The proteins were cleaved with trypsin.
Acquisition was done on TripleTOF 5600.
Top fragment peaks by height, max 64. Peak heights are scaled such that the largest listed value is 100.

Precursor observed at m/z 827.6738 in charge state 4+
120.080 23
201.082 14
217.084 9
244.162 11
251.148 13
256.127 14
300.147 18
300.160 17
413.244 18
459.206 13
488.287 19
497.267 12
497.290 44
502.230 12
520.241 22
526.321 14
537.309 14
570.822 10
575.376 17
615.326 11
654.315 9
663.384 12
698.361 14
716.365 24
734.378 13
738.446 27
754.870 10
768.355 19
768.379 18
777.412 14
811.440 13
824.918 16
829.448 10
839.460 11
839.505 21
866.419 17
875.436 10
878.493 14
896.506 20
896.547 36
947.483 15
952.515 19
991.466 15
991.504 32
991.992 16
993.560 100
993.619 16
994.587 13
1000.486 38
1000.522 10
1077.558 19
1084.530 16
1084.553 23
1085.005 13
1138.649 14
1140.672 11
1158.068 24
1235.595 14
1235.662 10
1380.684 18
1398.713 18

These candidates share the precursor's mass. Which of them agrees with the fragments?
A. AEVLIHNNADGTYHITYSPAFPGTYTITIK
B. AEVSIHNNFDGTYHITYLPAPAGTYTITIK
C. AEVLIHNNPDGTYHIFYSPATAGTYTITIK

A; AEVLIHNNADGTYHITYSPAFPGTYTITIK.

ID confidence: confident
Labelled peaks:
imm F	120.080
b3	300.160
b4	413.244
y9-H2O++	488.287
y9++	497.290
internal-PGTYT	520.241
b5	526.321
y10++	570.822
y5	575.376
b6	663.384
y6	738.446
b14++	768.355
b7	777.412
b15++	824.918
y7	839.505
b16-H2O++	866.419
b16++	875.436
y8-H2O	878.493
y8	896.506
b18-H2O++	991.466
y9	993.560
b18++	1000.486
b10	1077.558
b20++	1084.530
b21++	1158.068
b12	1235.595
b13-H2O	1380.684